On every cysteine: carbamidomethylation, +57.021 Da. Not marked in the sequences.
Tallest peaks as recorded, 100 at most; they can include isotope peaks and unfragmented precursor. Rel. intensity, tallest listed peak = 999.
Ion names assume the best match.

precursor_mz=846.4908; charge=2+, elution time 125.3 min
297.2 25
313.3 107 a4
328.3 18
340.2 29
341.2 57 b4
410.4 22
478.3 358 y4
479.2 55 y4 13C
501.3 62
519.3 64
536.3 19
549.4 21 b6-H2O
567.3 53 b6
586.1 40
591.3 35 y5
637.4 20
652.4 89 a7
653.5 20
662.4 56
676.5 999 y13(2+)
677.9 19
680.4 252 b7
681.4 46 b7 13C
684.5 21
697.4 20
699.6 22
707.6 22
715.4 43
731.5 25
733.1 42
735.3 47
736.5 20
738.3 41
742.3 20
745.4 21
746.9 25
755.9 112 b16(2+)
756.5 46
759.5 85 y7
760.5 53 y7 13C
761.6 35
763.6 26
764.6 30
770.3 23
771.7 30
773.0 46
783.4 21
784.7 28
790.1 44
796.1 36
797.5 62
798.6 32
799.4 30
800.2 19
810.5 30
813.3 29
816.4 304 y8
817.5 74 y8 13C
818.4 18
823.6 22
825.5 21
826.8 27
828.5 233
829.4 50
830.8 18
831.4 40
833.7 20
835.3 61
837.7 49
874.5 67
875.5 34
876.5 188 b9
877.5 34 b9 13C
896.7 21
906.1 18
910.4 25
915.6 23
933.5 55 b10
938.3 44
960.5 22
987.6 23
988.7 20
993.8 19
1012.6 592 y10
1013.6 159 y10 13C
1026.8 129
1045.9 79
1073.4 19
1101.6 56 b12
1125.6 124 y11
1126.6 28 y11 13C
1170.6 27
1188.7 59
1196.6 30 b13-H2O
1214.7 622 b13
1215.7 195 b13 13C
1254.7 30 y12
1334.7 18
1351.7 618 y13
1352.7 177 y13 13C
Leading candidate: LGGLPELPVGPALPKAY
Conf.: 99%
Mods: none
Molecular formula: C81H130N18O21
Precursor mass error: +0.7 ppm
Intensity explained: 69%
Protein: Agrin (AGRN, O00468)
Location: 2016-2032
Taxon: Homo sapiens
Neutral mass: 1690.967 Da
Residues the ladder does not order: L1-L4, P8-V9, P11-A12, P14-A16

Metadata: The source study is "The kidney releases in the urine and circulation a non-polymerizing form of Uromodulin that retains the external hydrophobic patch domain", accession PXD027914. Organism(s): Homo sapiens. Conditions of this sample: method: Orbitrap Fusion Lumos, chymotrypsin digest, CID. Digestion was done with chymotrypsin. Fragmentation was done with CID. Expect fragment mass errors of up to 0.5 m/z.